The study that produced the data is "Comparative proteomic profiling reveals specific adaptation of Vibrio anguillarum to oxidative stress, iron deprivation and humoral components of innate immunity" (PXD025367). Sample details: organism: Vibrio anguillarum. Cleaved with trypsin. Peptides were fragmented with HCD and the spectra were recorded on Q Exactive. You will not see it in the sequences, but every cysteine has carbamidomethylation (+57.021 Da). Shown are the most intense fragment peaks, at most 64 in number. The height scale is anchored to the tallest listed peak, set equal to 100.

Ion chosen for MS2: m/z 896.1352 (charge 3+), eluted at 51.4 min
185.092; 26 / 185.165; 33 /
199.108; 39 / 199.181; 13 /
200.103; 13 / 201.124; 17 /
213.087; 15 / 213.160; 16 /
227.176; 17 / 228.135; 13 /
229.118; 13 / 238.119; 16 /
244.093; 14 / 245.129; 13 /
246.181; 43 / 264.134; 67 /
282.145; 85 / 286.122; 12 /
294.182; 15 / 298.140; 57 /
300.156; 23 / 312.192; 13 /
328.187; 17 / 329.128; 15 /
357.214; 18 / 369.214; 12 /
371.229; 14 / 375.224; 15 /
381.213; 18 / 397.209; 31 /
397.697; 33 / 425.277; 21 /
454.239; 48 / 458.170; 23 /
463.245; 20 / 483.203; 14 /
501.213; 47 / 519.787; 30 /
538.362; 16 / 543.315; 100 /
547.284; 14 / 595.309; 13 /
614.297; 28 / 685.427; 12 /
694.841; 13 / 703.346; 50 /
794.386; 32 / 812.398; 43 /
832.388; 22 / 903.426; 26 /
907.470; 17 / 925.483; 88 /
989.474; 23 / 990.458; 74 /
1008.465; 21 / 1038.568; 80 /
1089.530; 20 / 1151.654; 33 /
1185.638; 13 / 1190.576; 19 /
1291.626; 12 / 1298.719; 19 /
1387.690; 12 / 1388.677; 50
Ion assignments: 246.181 y2+ +VK; 375.224 y3+ +E; 543.315 y5+ +PA; 703.346 y6+ +C; 832.388 y7+ +Q[+0.9840]; 903.426 y8+ +A; 990.458 y9+ +S; 1089.530 y10+ +V; 1190.576 y11+ +T; 1291.626 y12+ +T; 1388.677 y13+ +P; 694.841 y13++; 614.297 b6+; 812.398 b8+ +PT; 925.483 b9+ +I; 1038.568 b10+ +L; 1151.654 b11+ +L; 1298.719 b12+ +F; 357.214 y3-H2O+; 794.386 b8-H2O+; 907.470 b9-H2O+; 199.108 PT internal; 199.181 IL-CO internal; 201.124 TV internal; 227.176 IL internal; 229.118 EV internal; 245.129 FP internal; 282.145 PTT-H2O internal; 286.122 PGM internal; 294.182 PTI-H2O internal; 298.140 PAE internal; 300.156 PTT internal; 312.192 PTI internal; 329.128 CPA internal; 397.209 PAEV internal; 425.277 PTIL internal; 458.170 AQ[+0.9840]CP internal; 501.213 PGMSQ internal; 538.362 PTILL internal; 685.427 PTILLF internal
First choice: IPGMSQPTILLFPTTVSAQ[+0.9840]CPAEVK
How sure: 99%
Formula: C120H196N28O37S2
Calculated monoisotopic mass: 2685.3758 Da
Precursor error: +3.0 ppm
Intensity explained: 71%
Cleavages seen: 16 of 24